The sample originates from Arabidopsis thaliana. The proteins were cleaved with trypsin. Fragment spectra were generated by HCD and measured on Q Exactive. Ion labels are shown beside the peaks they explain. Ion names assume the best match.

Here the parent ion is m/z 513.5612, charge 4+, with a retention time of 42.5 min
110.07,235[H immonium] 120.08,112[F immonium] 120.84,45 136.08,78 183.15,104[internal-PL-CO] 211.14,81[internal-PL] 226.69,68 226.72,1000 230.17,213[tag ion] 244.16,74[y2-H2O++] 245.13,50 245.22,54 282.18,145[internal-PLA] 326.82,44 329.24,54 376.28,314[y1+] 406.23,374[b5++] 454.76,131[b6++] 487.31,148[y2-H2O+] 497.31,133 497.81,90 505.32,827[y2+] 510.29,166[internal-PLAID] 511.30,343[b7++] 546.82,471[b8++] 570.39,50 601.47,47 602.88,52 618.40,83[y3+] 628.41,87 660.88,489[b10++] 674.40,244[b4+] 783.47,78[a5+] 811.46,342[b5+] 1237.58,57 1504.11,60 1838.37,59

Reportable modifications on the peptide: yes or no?
Yes, specifically a TMT 6/10/11-plex tag on the N-terminus and a TMT 6/10/11-plex tag on K14.

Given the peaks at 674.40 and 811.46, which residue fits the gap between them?
The two peaks differ by 137.06; this matches histidine (H), residue mass 137.06.

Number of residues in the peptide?
14 amino acid residues.

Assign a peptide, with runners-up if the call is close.
[TMT6plex]-FPTVHPLAIDLIEK[TMT6plex]
Est. probability: 99%